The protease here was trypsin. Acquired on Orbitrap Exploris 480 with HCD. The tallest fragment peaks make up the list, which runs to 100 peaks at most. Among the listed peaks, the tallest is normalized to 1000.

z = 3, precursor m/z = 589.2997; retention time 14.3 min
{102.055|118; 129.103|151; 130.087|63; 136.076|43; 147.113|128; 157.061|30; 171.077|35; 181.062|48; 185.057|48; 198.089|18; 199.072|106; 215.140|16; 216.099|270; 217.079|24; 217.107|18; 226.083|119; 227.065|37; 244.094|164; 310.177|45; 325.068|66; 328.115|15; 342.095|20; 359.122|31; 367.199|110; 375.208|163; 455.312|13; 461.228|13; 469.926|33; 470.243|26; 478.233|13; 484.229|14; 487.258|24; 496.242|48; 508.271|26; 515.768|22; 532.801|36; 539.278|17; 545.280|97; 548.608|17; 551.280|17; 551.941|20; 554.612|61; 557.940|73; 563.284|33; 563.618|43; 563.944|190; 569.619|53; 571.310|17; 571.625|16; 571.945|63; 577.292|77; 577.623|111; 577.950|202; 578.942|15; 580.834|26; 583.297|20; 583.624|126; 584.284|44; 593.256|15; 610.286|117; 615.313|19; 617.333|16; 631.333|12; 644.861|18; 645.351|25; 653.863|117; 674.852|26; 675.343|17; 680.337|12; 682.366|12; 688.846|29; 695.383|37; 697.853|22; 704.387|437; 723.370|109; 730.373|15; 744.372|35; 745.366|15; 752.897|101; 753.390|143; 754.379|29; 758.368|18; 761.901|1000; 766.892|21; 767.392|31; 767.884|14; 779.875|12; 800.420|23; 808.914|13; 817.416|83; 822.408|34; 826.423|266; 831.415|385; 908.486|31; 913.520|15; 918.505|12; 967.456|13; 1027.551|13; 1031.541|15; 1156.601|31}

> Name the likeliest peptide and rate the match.
NEDTELRGKINEGYK
Probability: 99%
Alternatives: none found

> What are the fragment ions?
| m/z | ion |
|---|---|
| 147.113 | y1 |
| 310.177 | y2 |
| 367.199 | y3 |
| 496.242 | y4 |
| 610.286 | y5 |
| 723.370 | y6 |
| 908.486 | y8 |
| 532.801 | y9 2+ |
| 653.863 | y11 2+ |
| 704.387 | y12 2+ |
| 469.926 | y12 3+ |
| 761.901 | y13 2+ |
| 508.271 | y13 3+ |
| 826.423 | y14 2+ |
| 551.280 | y14 3+ |
| 244.094 | b2 |
| 359.122 | b3 |
| 1156.601 | b10 |
| 129.103 | y1-H2O |
| 130.087 | y1-NH3 |
| 478.233 | y4-H2O |
| 593.256 | y5-NH3 |
| 644.861 | y11-H2O 2+ |
| 645.351 | y11-NH3 2+ |
| 695.383 | y12-H2O 2+ |
| 752.897 | y13-H2O 2+ |
| 753.390 | y13-NH3 2+ |
| 817.416 | y14-H2O 2+ |
| 226.083 | b2-H2O |
| 227.065 | b2-NH3 |
| 342.095 | b3-NH3 |
| 216.099 | a2 |
| 583.297 | precursor-H2O 3+ |
| 583.624 | precursor-NH3 3+ |
| 455.312 | internal LRGK |
| 102.055 | imm E |
| 136.076 | imm Y |